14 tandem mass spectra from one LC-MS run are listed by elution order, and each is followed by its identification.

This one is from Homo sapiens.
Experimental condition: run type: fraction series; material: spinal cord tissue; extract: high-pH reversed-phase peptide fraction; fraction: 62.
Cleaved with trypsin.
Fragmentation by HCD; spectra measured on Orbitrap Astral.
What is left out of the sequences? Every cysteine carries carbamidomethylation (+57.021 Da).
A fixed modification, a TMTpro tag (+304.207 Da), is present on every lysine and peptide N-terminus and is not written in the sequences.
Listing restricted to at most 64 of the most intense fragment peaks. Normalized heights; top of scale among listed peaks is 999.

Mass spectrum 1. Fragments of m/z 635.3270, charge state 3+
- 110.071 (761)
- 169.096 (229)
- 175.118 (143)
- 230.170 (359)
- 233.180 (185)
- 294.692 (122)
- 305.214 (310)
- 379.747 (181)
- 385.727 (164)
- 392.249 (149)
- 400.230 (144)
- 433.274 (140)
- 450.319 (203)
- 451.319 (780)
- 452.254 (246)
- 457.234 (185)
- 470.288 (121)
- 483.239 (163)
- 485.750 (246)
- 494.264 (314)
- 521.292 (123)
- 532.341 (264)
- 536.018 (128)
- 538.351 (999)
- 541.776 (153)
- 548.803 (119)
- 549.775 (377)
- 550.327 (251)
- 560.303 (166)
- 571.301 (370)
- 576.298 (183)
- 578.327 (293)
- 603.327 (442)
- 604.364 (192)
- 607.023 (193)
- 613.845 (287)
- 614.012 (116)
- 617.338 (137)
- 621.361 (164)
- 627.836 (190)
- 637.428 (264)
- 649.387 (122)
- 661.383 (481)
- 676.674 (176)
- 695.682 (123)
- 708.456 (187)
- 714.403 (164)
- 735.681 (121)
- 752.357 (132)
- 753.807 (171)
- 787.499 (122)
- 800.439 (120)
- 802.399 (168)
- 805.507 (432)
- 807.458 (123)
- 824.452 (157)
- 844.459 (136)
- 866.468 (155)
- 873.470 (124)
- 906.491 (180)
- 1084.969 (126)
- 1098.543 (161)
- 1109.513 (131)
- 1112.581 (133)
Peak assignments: 451.319 = y1, 538.351 = y2, 452.254 = b1, 752.357 = b4, 649.387 = y3-NH3, 807.458 = y5-NH3, 802.399 = b5-CH4SO, 305.214 = intact tag
Assignment: M[Oxidation]QDGNVDASQSK (probable)
PTMs: oxidation on M1
Chemical formula: C65[13C]14H132N18[15N]4O29S
Mass error: -0.6 ppm
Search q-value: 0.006

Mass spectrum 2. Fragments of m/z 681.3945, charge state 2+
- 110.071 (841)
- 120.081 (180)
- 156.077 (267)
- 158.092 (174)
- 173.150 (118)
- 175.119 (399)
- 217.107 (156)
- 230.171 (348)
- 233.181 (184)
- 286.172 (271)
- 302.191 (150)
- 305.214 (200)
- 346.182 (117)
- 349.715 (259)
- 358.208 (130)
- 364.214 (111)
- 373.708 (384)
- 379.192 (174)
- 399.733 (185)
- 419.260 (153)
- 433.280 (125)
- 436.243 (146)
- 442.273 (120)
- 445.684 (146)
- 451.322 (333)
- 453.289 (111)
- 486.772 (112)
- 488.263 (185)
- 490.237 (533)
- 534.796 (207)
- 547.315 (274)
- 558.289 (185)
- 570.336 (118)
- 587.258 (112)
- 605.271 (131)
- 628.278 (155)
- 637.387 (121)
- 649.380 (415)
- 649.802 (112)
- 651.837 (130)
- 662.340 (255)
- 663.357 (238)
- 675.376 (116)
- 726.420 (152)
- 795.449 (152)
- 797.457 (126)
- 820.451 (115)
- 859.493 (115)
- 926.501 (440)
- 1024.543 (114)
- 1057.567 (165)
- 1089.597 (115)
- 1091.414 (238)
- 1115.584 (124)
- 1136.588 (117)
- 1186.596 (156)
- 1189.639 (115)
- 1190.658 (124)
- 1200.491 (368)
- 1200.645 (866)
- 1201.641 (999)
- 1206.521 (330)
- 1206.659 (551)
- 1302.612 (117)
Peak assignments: 175.119 = y1, 419.260 = b1, 547.315 = b2, 675.376 = b3, 859.493 = b5, 158.092 = y1-NH3, 358.208 = y3-NH3, 797.457 = y7-H2O, 926.501 = y8-NH3, 305.214 = intact tag
Assignment: NQQAIQTVR (probable)
PTMs: only the fixed ones
Chemical formula: C51[13C]7H101N17[15N]2O18
Mass error: -0.2 ppm
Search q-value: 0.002

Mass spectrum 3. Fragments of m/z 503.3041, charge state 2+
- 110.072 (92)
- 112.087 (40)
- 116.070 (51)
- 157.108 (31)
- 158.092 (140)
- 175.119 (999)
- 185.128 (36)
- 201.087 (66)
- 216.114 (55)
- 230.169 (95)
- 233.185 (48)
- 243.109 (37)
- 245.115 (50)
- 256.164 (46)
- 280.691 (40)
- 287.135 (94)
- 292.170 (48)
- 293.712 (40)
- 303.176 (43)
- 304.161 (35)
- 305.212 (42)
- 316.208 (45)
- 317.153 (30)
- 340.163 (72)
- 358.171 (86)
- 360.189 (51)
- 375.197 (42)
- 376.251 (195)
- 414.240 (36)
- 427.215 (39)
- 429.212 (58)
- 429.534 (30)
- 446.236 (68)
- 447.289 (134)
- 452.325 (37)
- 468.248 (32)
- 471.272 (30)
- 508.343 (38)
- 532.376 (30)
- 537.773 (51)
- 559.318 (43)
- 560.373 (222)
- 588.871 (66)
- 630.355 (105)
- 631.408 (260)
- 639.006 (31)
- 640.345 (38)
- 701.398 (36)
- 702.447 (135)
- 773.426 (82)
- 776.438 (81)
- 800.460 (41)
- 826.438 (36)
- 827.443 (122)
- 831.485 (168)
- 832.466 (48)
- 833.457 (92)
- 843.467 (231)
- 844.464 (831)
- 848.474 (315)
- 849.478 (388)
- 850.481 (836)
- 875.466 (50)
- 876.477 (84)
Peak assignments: 175.119 = y1, 304.161 = y2, 375.197 = y3, 446.236 = y4, 559.318 = y5, 630.355 = y6, 376.251 = b1, 447.289 = b2, 560.373 = b3, 631.408 = b4, 702.447 = b5, 831.485 = b6, 157.108 = y1-H2O, 158.092 = y1-NH3, 287.135 = y2-NH3, 358.171 = y3-NH3, 429.212 = y4-NH3, 532.376 = a3, 256.164 = internal-ALA, 112.087 = imm(R-NH3), 305.212 = intact tag
Assignment: AALAAER (secure)
PTMs: only the fixed ones
Chemical formula: C37[13C]7H77N11[15N]2O13
Mass error: -0.3 ppm
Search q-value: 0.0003

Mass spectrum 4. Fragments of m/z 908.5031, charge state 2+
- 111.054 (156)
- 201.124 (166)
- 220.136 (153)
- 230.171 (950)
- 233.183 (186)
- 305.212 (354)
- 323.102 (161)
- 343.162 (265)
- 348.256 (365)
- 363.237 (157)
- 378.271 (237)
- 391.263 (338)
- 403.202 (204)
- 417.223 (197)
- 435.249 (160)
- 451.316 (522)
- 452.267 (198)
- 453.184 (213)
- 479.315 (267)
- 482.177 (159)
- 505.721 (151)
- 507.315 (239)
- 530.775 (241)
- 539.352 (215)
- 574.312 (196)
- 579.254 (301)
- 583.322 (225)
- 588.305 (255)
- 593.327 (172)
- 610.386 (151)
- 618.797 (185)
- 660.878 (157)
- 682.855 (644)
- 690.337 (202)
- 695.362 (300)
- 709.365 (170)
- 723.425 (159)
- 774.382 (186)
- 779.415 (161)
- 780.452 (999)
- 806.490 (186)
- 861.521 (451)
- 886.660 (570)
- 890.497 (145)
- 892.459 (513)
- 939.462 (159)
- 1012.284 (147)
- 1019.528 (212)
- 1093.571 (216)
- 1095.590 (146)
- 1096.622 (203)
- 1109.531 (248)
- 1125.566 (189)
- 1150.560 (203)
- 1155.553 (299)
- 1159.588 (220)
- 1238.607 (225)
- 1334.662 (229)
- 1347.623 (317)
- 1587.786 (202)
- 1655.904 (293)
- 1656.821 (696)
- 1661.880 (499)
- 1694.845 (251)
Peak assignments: 451.316 = y1, 723.425 = y4, 780.452 = y5, 1095.590 = y8, 507.315 = b2, 1093.571 = b8, 892.459 = y6-NH3, 378.271 = a1, 479.315 = a2, 305.212 = intact tag
Assignment: TTVDSVEGNASK (probable)
PTMs: only the fixed ones
Chemical formula: C64[13C]14H132N16[15N]4O28
Mass error: +2.5 ppm
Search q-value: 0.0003

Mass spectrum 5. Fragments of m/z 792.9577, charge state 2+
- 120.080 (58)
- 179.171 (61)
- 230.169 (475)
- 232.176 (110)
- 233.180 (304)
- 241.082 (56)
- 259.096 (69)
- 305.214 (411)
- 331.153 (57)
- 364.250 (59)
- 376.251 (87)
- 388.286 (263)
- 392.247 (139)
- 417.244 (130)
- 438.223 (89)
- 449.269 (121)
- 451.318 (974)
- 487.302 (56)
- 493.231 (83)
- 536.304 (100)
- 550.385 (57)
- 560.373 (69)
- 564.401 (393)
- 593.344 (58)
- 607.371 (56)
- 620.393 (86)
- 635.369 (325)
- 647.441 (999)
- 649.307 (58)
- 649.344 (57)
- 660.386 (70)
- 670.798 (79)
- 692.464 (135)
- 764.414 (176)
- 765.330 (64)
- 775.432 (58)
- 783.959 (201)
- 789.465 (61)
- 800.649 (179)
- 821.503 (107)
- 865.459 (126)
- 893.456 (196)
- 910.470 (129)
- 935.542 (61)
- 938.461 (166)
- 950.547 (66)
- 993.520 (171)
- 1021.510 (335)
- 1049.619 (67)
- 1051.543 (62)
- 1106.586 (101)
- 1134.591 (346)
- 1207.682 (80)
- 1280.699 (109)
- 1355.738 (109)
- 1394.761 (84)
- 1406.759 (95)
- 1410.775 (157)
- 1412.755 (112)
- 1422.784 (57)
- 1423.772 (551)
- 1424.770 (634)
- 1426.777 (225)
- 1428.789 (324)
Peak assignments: 451.318 = y1, 564.401 = y2, 692.464 = y3, 821.503 = y4, 950.547 = y5, 1049.619 = y6, 392.247 = b1, 449.269 = b2, 536.304 = b3, 635.369 = b4, 764.414 = b5, 893.456 = b6, 1021.510 = b7, 1134.591 = b8, 364.250 = a1, 607.371 = a4, 865.459 = a6, 993.520 = a7, 783.959 = p-H2O²⁺, 305.214 = intact tag
Assignment: SGSVEEQLK (secure)
PTMs: only the fixed ones
Chemical formula: C56[13C]14H119N13[15N]4O23
Mass error: -0.5 ppm
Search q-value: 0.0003

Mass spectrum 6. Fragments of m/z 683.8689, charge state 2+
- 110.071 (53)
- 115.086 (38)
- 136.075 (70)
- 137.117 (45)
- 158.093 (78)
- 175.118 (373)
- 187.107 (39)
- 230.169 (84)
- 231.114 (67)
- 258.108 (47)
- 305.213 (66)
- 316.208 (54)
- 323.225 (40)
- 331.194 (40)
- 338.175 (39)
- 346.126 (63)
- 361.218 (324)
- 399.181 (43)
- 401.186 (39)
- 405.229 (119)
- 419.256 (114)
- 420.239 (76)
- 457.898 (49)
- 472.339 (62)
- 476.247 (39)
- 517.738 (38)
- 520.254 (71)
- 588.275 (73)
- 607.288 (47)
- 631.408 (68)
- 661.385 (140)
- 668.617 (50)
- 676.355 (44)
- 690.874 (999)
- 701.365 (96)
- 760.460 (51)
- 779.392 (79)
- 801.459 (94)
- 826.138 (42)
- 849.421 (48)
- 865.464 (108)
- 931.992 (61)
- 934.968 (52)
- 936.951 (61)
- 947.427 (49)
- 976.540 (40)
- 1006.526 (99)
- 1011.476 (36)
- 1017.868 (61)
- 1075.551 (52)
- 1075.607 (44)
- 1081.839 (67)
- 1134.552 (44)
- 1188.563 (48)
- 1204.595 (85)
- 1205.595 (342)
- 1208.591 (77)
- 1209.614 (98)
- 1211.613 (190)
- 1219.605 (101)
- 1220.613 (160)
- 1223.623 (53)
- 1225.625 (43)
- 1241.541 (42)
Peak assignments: 175.118 = y1, 361.218 = y3, 476.247 = y4, 607.288 = y5, 419.256 = b1, 661.385 = b3, 760.460 = b4, 1006.526 = b6, 158.093 = y1-NH3, 1075.551 = b7-H2O, 305.213 = intact tag
Assignment: NLEVMDSVR (secure)
PTMs: only the fixed ones
Chemical formula: C51[13C]7H100N14[15N]2O19S
Mass error: -1.1 ppm
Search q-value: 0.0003
Likely also present: DMDLYSYR, 2+, precursor 683.84. Ions: 588.275 = y4, 701.365 = y5, 779.392 = b4, 947.427 = y7

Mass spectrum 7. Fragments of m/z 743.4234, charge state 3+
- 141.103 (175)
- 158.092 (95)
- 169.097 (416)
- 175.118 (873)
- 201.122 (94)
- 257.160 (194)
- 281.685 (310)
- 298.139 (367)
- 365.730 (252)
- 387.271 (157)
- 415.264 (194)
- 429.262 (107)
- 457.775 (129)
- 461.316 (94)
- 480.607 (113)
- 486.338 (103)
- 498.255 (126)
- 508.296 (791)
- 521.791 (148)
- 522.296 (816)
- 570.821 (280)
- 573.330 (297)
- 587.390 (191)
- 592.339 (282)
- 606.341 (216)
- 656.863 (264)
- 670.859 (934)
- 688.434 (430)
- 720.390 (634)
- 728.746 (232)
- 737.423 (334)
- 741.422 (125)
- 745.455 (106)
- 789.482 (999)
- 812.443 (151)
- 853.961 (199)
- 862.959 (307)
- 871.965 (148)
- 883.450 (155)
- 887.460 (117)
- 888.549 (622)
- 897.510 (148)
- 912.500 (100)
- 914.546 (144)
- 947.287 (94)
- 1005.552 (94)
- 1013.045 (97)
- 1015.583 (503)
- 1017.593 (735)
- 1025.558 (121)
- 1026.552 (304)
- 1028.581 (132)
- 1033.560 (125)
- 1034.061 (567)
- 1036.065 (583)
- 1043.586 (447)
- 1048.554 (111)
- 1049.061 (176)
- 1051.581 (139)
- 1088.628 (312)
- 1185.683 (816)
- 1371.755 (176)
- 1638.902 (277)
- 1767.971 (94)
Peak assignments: 175.118 = y1, 387.271 = y3, 486.338 = y4, 587.390 = y5, 688.434 = y6, 789.482 = y7, 888.549 = y8, 1017.593 = y9, 1088.628 = y10, 1185.683 = y11, 1371.755 = y13, 1638.902 = y16, 1767.971 = y17, 461.316 = b1, 429.262 = b5²⁺, 914.546 = b6, 457.775 = b6²⁺, 1043.586 = b7, 522.296 = b7²⁺, 570.821 = b8²⁺, 606.341 = b9²⁺, 670.859 = b10²⁺, 720.390 = b11²⁺, 871.965 = b14²⁺, 158.092 = y1-NH3, 257.160 = y2-NH3, 573.330 = b2-NH3, 741.422 = b4-NH3, 897.510 = b6-NH3, 1025.558 = b7-H2O, 1026.552 = b7-NH3, 812.443 = b13-H2O²⁺, 862.959 = b14-H2O²⁺, 912.500 = b15-H2O²⁺, 1015.583 = a7, 737.423 = p-H2O³⁺, 141.103 = internal-PA-CO, 169.097 = internal-PA, 201.122 = internal-VT, 298.139 = internal-EPA, 498.255 = internal-PAEVT
Assignment: REPAVGEPAEVTTTVLVR (secure)
PTMs: only the fixed ones
Chemical formula: C91[13C]7H167N25[15N]2O31
Mass error: -0.6 ppm
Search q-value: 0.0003

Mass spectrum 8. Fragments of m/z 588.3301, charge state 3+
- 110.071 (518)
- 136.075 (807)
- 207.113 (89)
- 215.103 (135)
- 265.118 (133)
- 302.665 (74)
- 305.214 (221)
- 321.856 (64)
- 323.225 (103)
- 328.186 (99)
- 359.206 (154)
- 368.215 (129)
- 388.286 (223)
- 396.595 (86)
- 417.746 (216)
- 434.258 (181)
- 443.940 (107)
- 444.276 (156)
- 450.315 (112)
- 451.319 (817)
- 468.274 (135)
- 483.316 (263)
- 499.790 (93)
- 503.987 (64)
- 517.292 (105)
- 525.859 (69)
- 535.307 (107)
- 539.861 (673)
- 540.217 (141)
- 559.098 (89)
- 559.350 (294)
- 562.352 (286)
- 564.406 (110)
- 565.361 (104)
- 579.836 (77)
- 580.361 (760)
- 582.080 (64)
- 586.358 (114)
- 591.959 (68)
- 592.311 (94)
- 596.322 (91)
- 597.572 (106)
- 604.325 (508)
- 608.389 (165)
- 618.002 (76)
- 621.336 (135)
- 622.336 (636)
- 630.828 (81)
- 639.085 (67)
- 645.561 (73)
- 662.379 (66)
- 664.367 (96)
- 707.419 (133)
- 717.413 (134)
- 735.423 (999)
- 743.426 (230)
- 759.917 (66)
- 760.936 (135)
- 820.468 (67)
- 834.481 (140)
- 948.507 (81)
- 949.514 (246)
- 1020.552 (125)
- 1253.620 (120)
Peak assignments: 451.319 = y1, 580.361 = y2, 743.426 = y3, 434.258 = b1, 535.307 = b2, 622.336 = b3, 735.423 = b4, 834.481 = b5, 949.514 = b6, 1020.552 = b7, 562.352 = y2-H2O, 517.292 = b2-H2O, 604.325 = b3-H2O, 717.413 = b4-H2O, 215.103 = internal-VD, 328.186 = internal-LVD, 136.075 = imm(Y), 305.214 = intact tag
Assignment: ETSLVDAYEK (secure)
PTMs: only the fixed ones
Chemical formula: C66[13C]14H129N13[15N]4O26
Mass error: +2.2 ppm
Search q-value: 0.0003

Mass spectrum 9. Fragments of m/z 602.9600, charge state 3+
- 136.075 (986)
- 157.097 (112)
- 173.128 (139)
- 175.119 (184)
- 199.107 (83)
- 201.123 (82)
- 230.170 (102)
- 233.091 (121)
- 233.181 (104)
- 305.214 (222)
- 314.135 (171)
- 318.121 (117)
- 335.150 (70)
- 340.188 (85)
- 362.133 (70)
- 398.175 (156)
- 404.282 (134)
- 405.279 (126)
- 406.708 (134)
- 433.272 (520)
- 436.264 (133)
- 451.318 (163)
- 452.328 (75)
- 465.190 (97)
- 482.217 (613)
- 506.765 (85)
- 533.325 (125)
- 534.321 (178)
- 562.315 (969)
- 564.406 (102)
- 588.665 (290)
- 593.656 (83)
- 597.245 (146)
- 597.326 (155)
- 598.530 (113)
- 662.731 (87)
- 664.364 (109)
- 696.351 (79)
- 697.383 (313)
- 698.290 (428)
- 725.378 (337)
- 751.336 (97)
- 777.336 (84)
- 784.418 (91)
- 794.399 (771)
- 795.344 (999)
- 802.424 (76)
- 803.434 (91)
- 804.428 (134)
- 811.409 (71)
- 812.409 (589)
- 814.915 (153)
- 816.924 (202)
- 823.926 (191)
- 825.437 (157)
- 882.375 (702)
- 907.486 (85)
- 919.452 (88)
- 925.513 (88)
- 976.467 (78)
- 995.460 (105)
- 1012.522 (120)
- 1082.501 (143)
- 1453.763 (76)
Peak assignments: 175.119 = y1, 335.150 = y2, 482.217 = y3, 597.245 = y4, 698.290 = y5, 795.344 = y6, 398.175 = y6²⁺, 882.375 = y7, 995.460 = y8, 1082.501 = y9, 433.272 = b1, 562.315 = b2, 725.378 = b3, 812.409 = b4, 1012.522 = b6, 318.121 = y2-NH3, 465.190 = y3-NH3, 777.336 = y6-H2O, 794.399 = b4-H2O, 907.486 = b5-H2O, 405.279 = a1, 534.321 = a2, 697.383 = a3, 784.418 = a4, 173.128 = internal-SI-CO, 199.107 = internal-PT, 201.123 = internal-SI, 314.135 = internal-PTD, 136.075 = imm(Y), 305.214 = intact tag
Assignment: QEYSISPTDFCR (secure)
PTMs: only the fixed ones
Chemical formula: C72[13C]7H120N18[15N]2O26S
Mass error: +0.2 ppm
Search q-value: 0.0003

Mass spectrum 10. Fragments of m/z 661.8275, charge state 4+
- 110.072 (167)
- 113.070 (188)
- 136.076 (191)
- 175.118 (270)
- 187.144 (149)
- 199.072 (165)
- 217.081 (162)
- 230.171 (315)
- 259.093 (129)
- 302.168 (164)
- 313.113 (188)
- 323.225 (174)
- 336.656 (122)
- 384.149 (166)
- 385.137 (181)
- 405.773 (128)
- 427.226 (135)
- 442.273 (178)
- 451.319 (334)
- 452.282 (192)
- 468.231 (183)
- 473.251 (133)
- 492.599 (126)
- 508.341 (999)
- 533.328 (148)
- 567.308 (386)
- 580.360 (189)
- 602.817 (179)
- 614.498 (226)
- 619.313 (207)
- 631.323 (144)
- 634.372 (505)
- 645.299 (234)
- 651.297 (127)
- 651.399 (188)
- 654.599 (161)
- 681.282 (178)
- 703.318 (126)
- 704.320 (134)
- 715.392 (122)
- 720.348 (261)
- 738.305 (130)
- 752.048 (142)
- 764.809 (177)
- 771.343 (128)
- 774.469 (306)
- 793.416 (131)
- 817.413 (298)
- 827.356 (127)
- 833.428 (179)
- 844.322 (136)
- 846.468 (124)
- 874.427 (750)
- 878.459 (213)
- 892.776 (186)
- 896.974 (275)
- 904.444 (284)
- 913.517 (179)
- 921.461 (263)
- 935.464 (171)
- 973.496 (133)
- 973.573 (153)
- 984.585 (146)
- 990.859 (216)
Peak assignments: 451.319 = y1, 508.341 = y2, 452.282 = b1, 567.308 = b2, 817.413 = b4, 874.427 = b5, 973.496 = b6, 136.076 = imm(Y)
Assignment: FDYSGVGSSDGNSEESTLGK (probable)
PTMs: only the fixed ones
Chemical formula: C100[13C]14H176N24[15N]4O43
Mass error: +0.4 ppm
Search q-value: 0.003

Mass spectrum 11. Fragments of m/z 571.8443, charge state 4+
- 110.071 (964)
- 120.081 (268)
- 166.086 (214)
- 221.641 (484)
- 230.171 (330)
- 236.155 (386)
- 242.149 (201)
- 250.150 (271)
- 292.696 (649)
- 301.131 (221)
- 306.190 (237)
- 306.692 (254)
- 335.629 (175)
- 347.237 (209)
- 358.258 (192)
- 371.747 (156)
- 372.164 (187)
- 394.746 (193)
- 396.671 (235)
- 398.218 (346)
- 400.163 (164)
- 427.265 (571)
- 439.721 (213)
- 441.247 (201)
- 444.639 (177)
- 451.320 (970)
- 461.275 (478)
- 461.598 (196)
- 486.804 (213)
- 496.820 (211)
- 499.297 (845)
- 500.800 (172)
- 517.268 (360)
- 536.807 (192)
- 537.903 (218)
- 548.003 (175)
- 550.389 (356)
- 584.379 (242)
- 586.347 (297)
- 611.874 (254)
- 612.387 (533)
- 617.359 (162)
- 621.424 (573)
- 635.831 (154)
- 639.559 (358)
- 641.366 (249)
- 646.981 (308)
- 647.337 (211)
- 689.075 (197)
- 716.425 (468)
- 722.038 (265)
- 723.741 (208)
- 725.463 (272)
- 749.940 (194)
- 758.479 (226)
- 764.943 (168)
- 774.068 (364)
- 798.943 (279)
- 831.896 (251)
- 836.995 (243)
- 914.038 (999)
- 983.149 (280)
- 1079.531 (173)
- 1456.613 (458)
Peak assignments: 451.320 = y1, 550.389 = y2, 621.424 = y3, 758.479 = y4, 461.275 = y5²⁺, 586.347 = y7²⁺, 716.425 = y9²⁺, 836.995 = y11²⁺, 221.641 = b1²⁺, 499.297 = b2, 250.150 = b2²⁺, 612.387 = b3, 306.692 = b3²⁺, 725.463 = b4, 427.265 = b5²⁺, 500.800 = b6²⁺, 617.359 = b8-NH3²⁺, 584.379 = a3, 242.149 = internal-LQ, 301.131 = internal-YH, 372.164 = internal-YHA, 398.218 = internal-FLH, 110.071 = imm(H), 120.081 = imm(F)
Assignment: HGILQFLHIYHAVK (secure)
PTMs: only the fixed ones
Chemical formula: C97[13C]14H172N24[15N]4O23
Mass error: -0.9 ppm
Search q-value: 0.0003

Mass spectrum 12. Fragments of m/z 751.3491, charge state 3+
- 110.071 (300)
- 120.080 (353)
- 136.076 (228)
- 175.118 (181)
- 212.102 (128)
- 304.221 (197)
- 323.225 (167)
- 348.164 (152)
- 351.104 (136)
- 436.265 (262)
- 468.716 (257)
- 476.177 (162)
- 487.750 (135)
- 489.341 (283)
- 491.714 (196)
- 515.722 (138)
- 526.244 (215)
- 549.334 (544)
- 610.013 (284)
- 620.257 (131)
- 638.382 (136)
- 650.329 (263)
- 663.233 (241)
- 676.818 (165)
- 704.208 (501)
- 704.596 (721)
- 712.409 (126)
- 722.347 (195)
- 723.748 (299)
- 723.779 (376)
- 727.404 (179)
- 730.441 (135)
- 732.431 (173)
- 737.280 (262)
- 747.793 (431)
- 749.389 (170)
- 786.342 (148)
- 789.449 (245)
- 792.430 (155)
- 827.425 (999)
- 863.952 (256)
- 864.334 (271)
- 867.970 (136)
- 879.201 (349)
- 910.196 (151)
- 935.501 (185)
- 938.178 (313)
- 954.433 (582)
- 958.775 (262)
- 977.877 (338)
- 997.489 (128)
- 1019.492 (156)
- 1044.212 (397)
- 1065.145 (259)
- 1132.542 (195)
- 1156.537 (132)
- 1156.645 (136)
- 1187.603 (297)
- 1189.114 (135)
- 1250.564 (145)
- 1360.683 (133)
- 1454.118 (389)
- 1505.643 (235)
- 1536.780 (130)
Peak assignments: 175.118 = y1, 786.342 = y6, 954.433 = y8, 526.244 = y9²⁺, 549.334 = b2, 712.409 = b3, 827.425 = b4, 468.716 = y8-H2O²⁺, 120.080 = imm(F), 136.076 = imm(Y)
Assignment: MLYDMENPPADEYFGR (probable)
PTMs: only the fixed ones
Chemical formula: C94[13C]7H147N21[15N]2O31S2
Mass error: +0.2 ppm
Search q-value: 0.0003

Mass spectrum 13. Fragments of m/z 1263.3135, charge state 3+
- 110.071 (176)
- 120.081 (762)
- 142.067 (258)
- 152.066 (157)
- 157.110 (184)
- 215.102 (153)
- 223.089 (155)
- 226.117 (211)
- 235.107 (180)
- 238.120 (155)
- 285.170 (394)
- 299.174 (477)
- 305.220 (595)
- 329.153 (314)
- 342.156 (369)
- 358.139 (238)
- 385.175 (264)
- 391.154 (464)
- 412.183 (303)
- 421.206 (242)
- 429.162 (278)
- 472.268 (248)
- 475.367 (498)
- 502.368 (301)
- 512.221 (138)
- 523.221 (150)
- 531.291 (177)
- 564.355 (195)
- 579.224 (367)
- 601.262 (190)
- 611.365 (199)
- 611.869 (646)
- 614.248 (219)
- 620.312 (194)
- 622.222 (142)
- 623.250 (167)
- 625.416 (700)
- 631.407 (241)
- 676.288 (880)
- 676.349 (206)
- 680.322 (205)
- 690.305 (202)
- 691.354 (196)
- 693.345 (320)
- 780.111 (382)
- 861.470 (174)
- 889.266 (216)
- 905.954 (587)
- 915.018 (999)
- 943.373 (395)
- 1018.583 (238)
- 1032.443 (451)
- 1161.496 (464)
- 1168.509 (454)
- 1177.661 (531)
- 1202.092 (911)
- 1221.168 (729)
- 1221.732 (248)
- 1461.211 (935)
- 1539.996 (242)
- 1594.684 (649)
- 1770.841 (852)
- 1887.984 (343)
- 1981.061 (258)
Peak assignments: 579.224 = y5, 676.288 = y6, 1032.443 = y9, 1161.496 = y10, 691.354 = b4, 611.869 = b6²⁺, 915.018 = b12²⁺, 1177.661 = b17²⁺, 1221.168 = b18²⁺, 429.162 = internal-PDTD
Assignment: SPSDVKPLPSPDTDVPLSSVEIENPETSDQ (probable)
PTMs: only the fixed ones
Chemical formula: C151[13C]14H265N35[15N]4O61
Mass error: +0.1 ppm
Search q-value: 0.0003

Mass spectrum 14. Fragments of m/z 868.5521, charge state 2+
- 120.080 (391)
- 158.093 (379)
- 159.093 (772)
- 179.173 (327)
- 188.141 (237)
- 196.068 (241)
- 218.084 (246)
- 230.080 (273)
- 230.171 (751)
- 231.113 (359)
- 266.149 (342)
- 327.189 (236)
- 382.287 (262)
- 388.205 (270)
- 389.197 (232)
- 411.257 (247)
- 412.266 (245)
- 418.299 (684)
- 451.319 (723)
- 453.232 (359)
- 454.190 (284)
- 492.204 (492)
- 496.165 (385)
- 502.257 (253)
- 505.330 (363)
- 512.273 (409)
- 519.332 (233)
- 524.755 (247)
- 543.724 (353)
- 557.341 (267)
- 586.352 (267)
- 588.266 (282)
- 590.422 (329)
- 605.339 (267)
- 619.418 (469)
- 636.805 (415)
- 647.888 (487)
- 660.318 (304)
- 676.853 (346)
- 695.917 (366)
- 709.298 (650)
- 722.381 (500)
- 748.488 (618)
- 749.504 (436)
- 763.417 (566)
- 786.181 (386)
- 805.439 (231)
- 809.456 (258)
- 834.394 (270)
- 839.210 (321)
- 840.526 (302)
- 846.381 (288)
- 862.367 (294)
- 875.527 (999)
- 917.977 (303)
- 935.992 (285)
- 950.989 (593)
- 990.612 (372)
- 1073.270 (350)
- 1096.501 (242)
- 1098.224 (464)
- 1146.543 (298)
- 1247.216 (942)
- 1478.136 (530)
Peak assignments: 451.319 = y1, 748.488 = y4, 418.299 = b1, 505.330 = b2, 875.527 = b5, 590.422 = a3, 159.093 = imm(W)
Assignment: LSIWAIPSLK (secure)
PTMs: only the fixed ones
Chemical formula: C71[13C]14H140N14[15N]4O19
Mass error: +0.2 ppm
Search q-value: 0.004